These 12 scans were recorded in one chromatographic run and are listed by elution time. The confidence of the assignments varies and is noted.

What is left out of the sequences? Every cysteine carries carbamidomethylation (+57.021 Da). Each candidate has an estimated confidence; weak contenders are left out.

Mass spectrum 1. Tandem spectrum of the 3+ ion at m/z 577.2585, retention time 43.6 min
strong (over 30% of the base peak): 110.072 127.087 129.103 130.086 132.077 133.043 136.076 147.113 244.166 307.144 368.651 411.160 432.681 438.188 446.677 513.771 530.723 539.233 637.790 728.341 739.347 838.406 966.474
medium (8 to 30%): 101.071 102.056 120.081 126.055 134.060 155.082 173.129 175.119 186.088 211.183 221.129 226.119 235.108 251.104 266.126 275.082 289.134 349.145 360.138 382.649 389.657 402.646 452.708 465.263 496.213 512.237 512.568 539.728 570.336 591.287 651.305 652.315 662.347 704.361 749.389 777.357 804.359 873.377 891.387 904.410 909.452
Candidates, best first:
  NCHQSHGAVSLTMCK	secure, 99%
Modified residues: only the fixed ones | Error: +2.4 ppm | Intensity explained: 51% | Measured neutral mass: 1728.754 Da
Explained peaks: 101.07 = imm. Q | 110.07 = imm. H | 129.10 = y1-H2O+ | 130.09 = y1-NH3+ | 133.04 = imm. C(cam) | 147.11 = y1+ | 266.13 = int HQ | 275.08 = b2+ | 289.13 = y2-H2O+ | 307.14 = y2+ | 382.65 = b6++ | 402.65 = b7-NH3++ | 411.16 = b7++ | 438.19 = y3+ | 446.68 = b8++ | 496.21 = b9++ | 530.72 = b10-H2O++ | 539.23 = y4+ | 539.73 = b10++ | 637.79 = b12-H2O++ | 651.31 = y12-NH3++ | 652.32 = y5+ | 728.34 = y13++ | 739.35 = y6+ | 909.45 = y8+ | 966.47 = y9+

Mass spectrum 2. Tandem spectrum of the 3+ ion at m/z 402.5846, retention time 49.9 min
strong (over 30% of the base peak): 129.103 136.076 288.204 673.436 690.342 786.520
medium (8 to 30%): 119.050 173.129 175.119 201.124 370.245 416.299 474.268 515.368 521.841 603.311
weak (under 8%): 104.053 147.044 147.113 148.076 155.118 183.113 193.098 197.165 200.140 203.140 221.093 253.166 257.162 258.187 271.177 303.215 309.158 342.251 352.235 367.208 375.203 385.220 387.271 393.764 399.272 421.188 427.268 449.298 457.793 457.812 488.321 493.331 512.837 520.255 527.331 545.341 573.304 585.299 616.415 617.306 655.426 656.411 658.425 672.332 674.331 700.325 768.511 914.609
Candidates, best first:
  YGAKLGTVIRK	secure, 99%
Modified residues: none | Error: +2.3 ppm | Intensity explained: 63% | Measured neutral mass: 1204.732 Da
Explained peaks: 129.10 = y1-H2O+ | 136.08 = imm. Y | 147.11 = y1+ | 173.13 = int TV-CO | 183.11 = int TV-H2O | 193.10 = a2+ | 200.14 = y3-NH3++ | 201.12 = int TV | 221.09 = b2+ | 257.16 = int GAK | 258.19 = y4++ | 303.22 = y2+ | 370.25 = int GAKL | 393.76 = y7++ | 399.27 = y3-NH3+ | 416.30 = y3+ | 449.30 = y8-NH3++ | 457.81 = y8++ | 493.33 = y9++ | 512.84 = y10-H2O++ | 515.37 = y4+ | 521.84 = y10++ | 573.30 = b6-NH3+ | 616.42 = y5+ | 655.43 = y6-H2O+ | 656.41 = y6-NH3+ | 673.44 = y6+ | 768.51 = y7-H2O+ | 786.52 = y7+ | 914.61 = y8+

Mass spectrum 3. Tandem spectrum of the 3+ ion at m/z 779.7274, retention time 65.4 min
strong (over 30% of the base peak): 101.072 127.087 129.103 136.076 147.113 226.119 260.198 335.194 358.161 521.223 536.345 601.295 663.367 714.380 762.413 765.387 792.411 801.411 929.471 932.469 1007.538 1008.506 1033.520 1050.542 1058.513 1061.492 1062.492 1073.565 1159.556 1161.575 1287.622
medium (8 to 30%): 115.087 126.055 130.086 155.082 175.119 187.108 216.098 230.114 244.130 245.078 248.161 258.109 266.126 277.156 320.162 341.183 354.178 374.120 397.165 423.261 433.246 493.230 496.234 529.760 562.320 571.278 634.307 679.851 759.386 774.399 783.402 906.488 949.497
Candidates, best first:
  VSREELSQETQTR(cit)ETNLSTK	secure, 99%
Modified residues: citrullination on R13 | Error: +6.3 ppm | Intensity explained: 53% | Measured neutral mass: 2336.160 Da
Explained peaks: 101.07 = imm. Q | 129.10 = y1-H2O+ | 130.09 = y1-NH3+ | 147.11 = y1+ | 187.11 = b2+ | 216.10 = int SQ | 230.11 = int TQ | 248.16 = y2+ | 258.11 = int QE | 335.19 = y3+ | 529.76 = b9++ | 562.32 = y5+ | 571.28 = b10-H2O++ | 601.30 = b5+ | 663.37 = y6+ | 714.38 = b6+ | 774.40 = y7-H2O+ | 783.40 = b7-H2O+ | 792.41 = y7+ | 801.41 = b7+ | 929.47 = b8+ | 932.47 = y8-NH3+ | 949.50 = y8+ | 1033.52 = y9-NH3+ | 1050.54 = y9+ | 1058.51 = b9+ | 1159.56 = b10+ | 1161.58 = y10-NH3+ | 1287.62 = b11+

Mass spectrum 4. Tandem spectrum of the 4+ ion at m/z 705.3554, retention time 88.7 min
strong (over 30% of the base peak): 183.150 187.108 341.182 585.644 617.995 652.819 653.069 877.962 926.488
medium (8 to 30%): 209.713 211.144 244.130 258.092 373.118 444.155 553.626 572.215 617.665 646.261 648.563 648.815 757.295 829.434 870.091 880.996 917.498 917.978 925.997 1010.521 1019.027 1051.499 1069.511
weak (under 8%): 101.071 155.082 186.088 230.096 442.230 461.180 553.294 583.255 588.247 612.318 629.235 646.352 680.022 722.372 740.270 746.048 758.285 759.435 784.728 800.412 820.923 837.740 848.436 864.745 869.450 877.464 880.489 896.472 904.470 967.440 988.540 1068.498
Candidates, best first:
  PLPCDAQGQPPPCN(deam)RPGFVTVTRPR	probable, 90%
Modified residues: deamidation on N14 | Error: +4.3 ppm | Intensity explained: 65% | Measured neutral mass: 2817.392 Da
Explained peaks: 101.07 = imm. Q | 155.08 = int PG | 183.15 = a2+ | 186.09 = int QG | 211.14 = b2+ | 230.10 = int PC-CO | 258.09 = int PC | 373.12 = int PCD | 444.16 = int PCDA | 553.29 = y14+++ | 553.63 = y14+++ M+1 | 572.22 = int PCDAQ | 583.26 = b5+ | 585.64 = y15+++ | 618.00 = y16+++ | 629.24 = int PCDAQG | 652.82 = y23++++ | 653.07 = y23++++ M+1 | 722.37 = y19+++ | 746.05 = y20+++ | 820.92 = y14-NH3++ | 829.43 = y14++ | 837.74 = y22+++ | 869.45 = y15-NH3++ | 870.09 = y23+++ | 877.96 = y15++ | 917.98 = y16-NH3++ | 926.49 = y16++ | 967.44 = b9+ | 1010.52 = y18-NH3++ | 1019.03 = y18++

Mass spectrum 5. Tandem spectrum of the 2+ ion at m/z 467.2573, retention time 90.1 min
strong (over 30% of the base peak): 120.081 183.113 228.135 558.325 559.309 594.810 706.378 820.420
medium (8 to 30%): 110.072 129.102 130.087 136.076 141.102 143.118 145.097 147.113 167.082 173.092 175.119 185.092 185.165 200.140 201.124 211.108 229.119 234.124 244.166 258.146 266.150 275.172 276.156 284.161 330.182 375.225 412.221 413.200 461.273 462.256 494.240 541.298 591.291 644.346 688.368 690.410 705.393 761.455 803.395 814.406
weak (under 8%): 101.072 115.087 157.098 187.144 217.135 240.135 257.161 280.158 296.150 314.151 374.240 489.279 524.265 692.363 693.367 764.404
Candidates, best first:
  LNFPSVQ(deam)K	secure, 99%
Modified residues: deamidation on Q7 | Error: +3.5 ppm | Intensity explained: 58% | Measured neutral mass: 932.500 Da
Explained peaks: 120.08 = imm. F | 129.10 = y1-H2O+ | 130.09 = y1-NH3+ | 147.11 = y1+ | 157.10 = int PS-CO | 167.08 = int PS-H2O | 185.09 = int PS | 200.14 = a2+ | 201.12 = int VQ(deam)-CO | 211.11 = b2-NH3+ | 228.14 = b2+ | 229.12 = int VQ(deam) | 258.15 = y2-H2O+ | 266.15 = int PSV-H2O | 276.16 = y2+ | 280.16 = y5++ | 284.16 = int PSV | 375.23 = y3+ | 413.20 = int PSVQ(deam) | 462.26 = y4+ | 541.30 = y5-H2O+ | 559.31 = y5+ | 688.37 = y6-H2O+ | 706.38 = y6+ | 803.40 = y7-NH3+ | 820.42 = y7+

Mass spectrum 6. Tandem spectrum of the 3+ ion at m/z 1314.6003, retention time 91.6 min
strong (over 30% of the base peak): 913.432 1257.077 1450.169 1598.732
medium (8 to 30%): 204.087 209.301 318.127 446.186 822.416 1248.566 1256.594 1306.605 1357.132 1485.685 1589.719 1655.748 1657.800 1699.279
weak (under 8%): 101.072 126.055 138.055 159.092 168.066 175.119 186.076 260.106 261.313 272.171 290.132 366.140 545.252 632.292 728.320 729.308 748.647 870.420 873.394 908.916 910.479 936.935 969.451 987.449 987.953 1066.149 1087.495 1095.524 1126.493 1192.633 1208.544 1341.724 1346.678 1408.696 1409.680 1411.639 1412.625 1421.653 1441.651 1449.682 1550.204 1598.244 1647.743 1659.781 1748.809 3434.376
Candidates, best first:
  WMQVSNPEAGETVPGGQAQTGASTESGRQ(deam)EWSSTHPR	probable, 95%
Modified residues: deamidation on Q29 | Error: +3.0 ppm | Intensity explained: 68% | Measured neutral mass: 3940.779 Da
Explained peaks: 101.07 = imm. Q | 159.09 = imm. W | 175.12 = y1+ | 260.11 = int MQ | 272.17 = y2+ | 290.13 = a2+ | 318.13 = b2+ | 446.19 = b3+ | 545.25 = b4+ | 632.29 = b5+ | 728.32 = b6-H2O+ | 729.31 = b6-NH3+ | 870.42 = y7+ | 873.39 = y15++ | 908.92 = y16++ | 987.95 = y18++ | 1087.50 = y20++ | 1208.54 = y23++ | 1248.57 = y24-NH3++ | 1257.08 = y24++ | 1306.61 = y25++ | 1357.13 = y26++ | 1411.64 = b13-H2O+ | 1412.63 = b13-NH3+ | 1421.65 = y27++ | 1441.65 = y28-NH3++ | 1450.17 = y28++ | 1485.69 = y29++ | 1550.20 = y30++ | 1589.72 = y31-H2O++ | 1598.73 = y31++ | 1655.75 = y32++ | 1699.28 = y33++ | 1748.81 = y34++

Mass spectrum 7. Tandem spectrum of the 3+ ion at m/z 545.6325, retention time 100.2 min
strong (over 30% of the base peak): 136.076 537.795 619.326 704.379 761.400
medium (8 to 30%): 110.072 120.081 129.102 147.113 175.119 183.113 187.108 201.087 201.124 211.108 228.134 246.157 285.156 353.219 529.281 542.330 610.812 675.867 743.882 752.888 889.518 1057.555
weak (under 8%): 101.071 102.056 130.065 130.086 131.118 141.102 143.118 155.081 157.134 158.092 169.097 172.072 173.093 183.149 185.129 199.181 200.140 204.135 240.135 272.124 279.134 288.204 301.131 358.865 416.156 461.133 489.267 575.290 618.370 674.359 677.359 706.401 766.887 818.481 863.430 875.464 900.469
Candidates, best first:
  LNGLYPFRVNSAQR	secure, 99%
Modified residues: none | Error: +4.2 ppm | Intensity explained: 67% | Measured neutral mass: 1633.876 Da
Explained peaks: 101.07 = imm. Q | 120.08 = imm. F | 136.08 = imm. Y | 158.09 = y1-NH3+ | 172.07 = int NG | 175.12 = y1+ | 200.14 = a2+ | 211.11 = b2-NH3+ | 228.13 = b2+ | 285.16 = b3+ | 489.27 = y8++ | 529.28 = y9-NH3++ | 537.80 = y9++ | 575.29 = y5+ | 610.81 = y10-NH3++ | 619.33 = y10++ | 674.36 = y6+ | 675.87 = y11++ | 704.38 = y12++ | 752.89 = y13-NH3++ | 761.40 = y13++ | 1057.56 = y9-NH3+

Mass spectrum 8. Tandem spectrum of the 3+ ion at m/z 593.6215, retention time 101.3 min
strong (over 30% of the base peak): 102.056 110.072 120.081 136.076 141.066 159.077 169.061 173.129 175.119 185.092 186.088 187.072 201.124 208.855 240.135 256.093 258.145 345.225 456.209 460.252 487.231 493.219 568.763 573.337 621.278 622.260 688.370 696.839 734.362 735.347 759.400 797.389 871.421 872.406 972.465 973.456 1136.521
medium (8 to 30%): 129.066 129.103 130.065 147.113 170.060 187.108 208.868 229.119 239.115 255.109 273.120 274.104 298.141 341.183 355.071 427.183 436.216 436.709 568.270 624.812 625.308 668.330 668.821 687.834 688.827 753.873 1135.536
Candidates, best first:
  GQSLGSLYTHLQ(deam)GCTR	secure, 99%
Modified residues: deamidation on Q12 | Error: +0.5 ppm | Intensity explained: 41% | Measured neutral mass: 1777.843 Da
Explained peaks: 110.07 = imm. H | 136.08 = imm. Y | 169.06 = b2-NH3+ | 175.12 = y1+ | 186.09 = b2+ | 240.14 = int SLG-H2O | 255.11 = b3-H2O+ | 256.09 = b3-NH3+ | 258.15 = int SLG | 273.12 = b3+ | 436.71 = y7++ | 487.23 = y8++ | 493.22 = y4+ | 568.76 = y9++ | 622.26 = y5+ | 625.31 = y10++ | 668.82 = y11++ | 735.35 = y6+ | 753.87 = y13++ | 797.39 = y14++ | 872.41 = y7+ | 973.46 = y8+ | 1136.52 = y9+

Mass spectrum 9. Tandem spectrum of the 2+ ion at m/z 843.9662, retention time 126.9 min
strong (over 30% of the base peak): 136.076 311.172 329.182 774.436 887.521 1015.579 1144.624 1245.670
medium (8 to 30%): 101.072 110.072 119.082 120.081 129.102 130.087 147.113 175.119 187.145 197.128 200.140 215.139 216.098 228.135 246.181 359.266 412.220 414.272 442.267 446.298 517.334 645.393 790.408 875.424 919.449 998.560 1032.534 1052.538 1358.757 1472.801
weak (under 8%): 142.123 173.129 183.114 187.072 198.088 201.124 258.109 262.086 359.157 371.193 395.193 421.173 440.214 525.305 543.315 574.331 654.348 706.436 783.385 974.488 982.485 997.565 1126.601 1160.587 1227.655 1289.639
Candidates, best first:
  ITNLTQ(deam)QLEQASIVK	secure, 99%
Modified residues: deamidation on Q6 | Error: -1.3 ppm | Intensity explained: 76% | Measured neutral mass: 1685.918 Da
Explained peaks: 101.07 = imm. Q | 129.10 = y1-H2O+ | 130.09 = y1-NH3+ | 147.11 = y1+ | 173.13 = int SI-CO | 183.11 = int SI-H2O | 187.15 = a2+ | 197.13 = b2-H2O+ | 198.09 = int TN-H2O | 200.14 = int NL-CO | 201.12 = int SI | 215.14 = b2+ | 216.10 = int TN | 228.14 = int NL | 246.18 = y2+ | 258.11 = int Q(deam)Q | 311.17 = b3-H2O+ | 329.18 = b3+ | 359.16 = int TQ(deam)Q | 359.27 = y3+ | 371.19 = int Q(deam)QL | 414.27 = a4+ | 442.27 = b4+ | 446.30 = y4+ | 517.33 = y5+ | 525.31 = b5-H2O+ | 543.32 = b5+ | 645.39 = y6+ | 654.35 = b6-H2O+ | 774.44 = y7+ | 783.39 = b7-NH3+ | 887.52 = y8+ | 997.57 = y9-H2O+ | 998.56 = y9-NH3+ | 1015.58 = y9+ | 1126.60 = y10-H2O+ | 1144.62 = y10+ | 1227.66 = y11-H2O+ | 1245.67 = y11+ | 1358.76 = y12+ | 1472.80 = y13+

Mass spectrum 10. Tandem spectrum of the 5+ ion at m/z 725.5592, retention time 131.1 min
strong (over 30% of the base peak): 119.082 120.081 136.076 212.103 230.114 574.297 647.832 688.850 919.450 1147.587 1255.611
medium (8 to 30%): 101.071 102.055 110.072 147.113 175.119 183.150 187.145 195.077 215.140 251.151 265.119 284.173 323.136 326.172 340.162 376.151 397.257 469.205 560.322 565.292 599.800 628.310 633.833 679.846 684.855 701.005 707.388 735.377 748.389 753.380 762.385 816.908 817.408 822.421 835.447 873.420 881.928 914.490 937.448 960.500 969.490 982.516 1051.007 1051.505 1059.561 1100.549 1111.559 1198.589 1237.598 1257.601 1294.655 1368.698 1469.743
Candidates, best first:
  TQPLNHRVVESN(deam)FPNQEYTLGSEFQFYLHK	uncertain, 55%
  TQPLN(deam)HRVVESNFPNQEYTLGSEFQFYLHK	uncertain, 40%
Positional isomers that this scan does not fully resolve.
Measured neutral mass: 3622.760 Da
Explained peaks for the first candidate: 101.07 = imm. Q | 102.06 = imm. E | 110.07 = imm. H | 120.08 = imm. F | 136.08 = imm. Y | 147.11 = y1+ | 187.15 = int TL-CO | 212.10 = b2-H2O+ | 215.14 = int TL | 230.11 = b2+ | 251.15 = int LH | 265.12 = int YT | 284.17 = y2+ | 340.16 = int PNQ | 397.26 = y3+ | 469.21 = int PNQE | 560.32 = y4+ | 599.80 = y9++ | 628.31 = y10++ | 679.85 = b12-H2O++ | 684.86 = y11++ | 688.85 = b12++ | 701.01 = y17+++ | 707.39 = y5+ | 735.38 = y12++ | 753.38 = b13-H2O++ | 762.39 = b13++ | 816.91 = y13++ | 817.41 = y13++ M+1 | 835.45 = y6+ | 982.52 = y7+ | 1051.01 = y17++ | 1051.51 = y17++ M+1 | 1111.56 = y8+ | 1198.59 = y9+ | 1237.60 = y10-H2O+ | 1255.61 = y10+ | 1368.70 = y11+ | 1469.74 = y12+

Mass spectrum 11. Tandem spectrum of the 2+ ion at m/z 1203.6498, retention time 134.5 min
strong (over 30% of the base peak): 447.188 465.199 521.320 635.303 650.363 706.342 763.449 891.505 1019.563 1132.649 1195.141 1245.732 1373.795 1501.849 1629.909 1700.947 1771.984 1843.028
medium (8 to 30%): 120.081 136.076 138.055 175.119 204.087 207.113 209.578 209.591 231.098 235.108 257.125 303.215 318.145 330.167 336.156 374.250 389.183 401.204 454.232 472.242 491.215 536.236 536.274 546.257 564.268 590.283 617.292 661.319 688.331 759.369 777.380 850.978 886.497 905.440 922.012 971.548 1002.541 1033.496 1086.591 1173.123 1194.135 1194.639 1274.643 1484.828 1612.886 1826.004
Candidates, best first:
  AYTEVAAAQQQLLQQLEFARK	secure, 99%
Modified residues: none | Error: +6.1 ppm | Intensity explained: 90% | Measured neutral mass: 2405.285 Da
Explained peaks: 120.08 = imm. F | 136.08 = imm. Y | 207.11 = a2+ | 231.10 = int TE | 235.11 = b2+ | 257.13 = int QQ | 303.22 = y2+ | 318.15 = b3-H2O+ | 330.17 = int TEV | 336.16 = b3+ | 374.25 = y3+ | 401.20 = int TEVA | 447.19 = b4-H2O+ | 465.20 = b4+ | 521.32 = y4+ | 536.27 = a5+ | 546.26 = b5-H2O+ | 564.27 = b5+ | 617.29 = b6-H2O+ | 635.30 = b6+ | 650.36 = y5+ | 688.33 = b7-H2O+ | 706.34 = b7+ | 759.37 = b8-H2O+ | 763.45 = y6+ | 777.38 = b8+ | 850.98 = y14++ | 886.50 = y15++ | 891.51 = y7+ | 905.44 = b9+ | 922.01 = y16++ | 971.55 = y17++ | 1002.54 = y8-NH3+ | 1019.56 = y8+ | 1033.50 = b10+ | 1086.59 = y19++ | 1132.65 = y9+ | 1194.64 = precursor-H2O++ | 1195.14 = precursor-NH3++ | 1245.73 = y10+ | 1274.64 = b12+ | 1373.80 = y11+ | 1484.83 = y12-NH3+ | 1501.85 = y12+ | 1612.89 = y13-NH3+ | 1629.91 = y13+ | 1700.95 = y14+ | 1771.98 = y15+ | 1826.00 = y16-NH3+ | 1843.03 = y16+

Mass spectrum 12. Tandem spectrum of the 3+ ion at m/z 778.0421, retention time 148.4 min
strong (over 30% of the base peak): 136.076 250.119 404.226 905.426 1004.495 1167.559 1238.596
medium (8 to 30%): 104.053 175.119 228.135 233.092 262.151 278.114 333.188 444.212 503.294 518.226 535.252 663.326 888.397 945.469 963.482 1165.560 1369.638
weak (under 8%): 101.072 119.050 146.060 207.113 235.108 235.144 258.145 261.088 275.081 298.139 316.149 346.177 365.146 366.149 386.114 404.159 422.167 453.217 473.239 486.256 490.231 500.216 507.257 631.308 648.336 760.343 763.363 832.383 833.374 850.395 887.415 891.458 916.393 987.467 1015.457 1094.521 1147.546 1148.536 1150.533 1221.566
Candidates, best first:
  NYSGLIDSLMAYVQNCVAASR	secure, 99%
Modified residues: only the fixed ones | Error: +2.5 ppm | Intensity explained: 92% | Measured neutral mass: 2331.104 Da
Explained peaks: 101.07 = imm. Q | 104.05 = imm. M | 136.08 = imm. Y | 175.12 = y1+ | 207.11 = int AY-CO | 228.14 = int VQ | 235.11 = int AY | 250.12 = a2+ | 258.15 = int SGL | 261.09 = b2-NH3+ | 262.15 = y2+ | 275.08 = int NC | 278.11 = b2+ | 298.14 = int IDS-H2O | 316.15 = int IDS | 333.19 = y3+ | 365.15 = b3+ | 366.15 = int MAY | 404.16 = b4-H2O+ | 404.23 = y4+ | 422.17 = b4+ | 444.21 = y8-H2O++ | 453.22 = y8++ | 503.29 = y5+ | 507.26 = a5+ | 518.23 = b5-NH3+ | 535.25 = b5+ | 631.31 = b6-NH3+ | 648.34 = b6+ | 663.33 = y6+ | 760.34 = y7-NH3+ | 763.36 = b7+ | 832.38 = b8-H2O+ | 833.37 = b8-NH3+ | 850.40 = b8+ | 887.42 = y8-H2O+ | 888.40 = y8-NH3+ | 905.43 = y8+ | 945.47 = b9-H2O+ | 963.48 = b9+ | 987.47 = y9-NH3+ | 1004.50 = y9+ | 1094.52 = b10+ | 1147.55 = b11-H2O+ | 1148.54 = b11-NH3+ | 1150.53 = y10-NH3+ | 1165.56 = b11+ | 1167.56 = y10+ | 1221.57 = y11-NH3+ | 1238.60 = y11+ | 1369.64 = y12+

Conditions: Sampled organism(s): Homo sapiens. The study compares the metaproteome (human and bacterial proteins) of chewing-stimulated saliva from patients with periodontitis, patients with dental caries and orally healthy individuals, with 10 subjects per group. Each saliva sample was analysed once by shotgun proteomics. Sample conditions: material: stimulated saliva; extract: LysC and trypsin digest; method: nano-LC C18 reversed phase, Q Exactive HF, top12 DDA HCD. The peptides come from proteins digested with trypsin. Precursor fragmentation: HCD.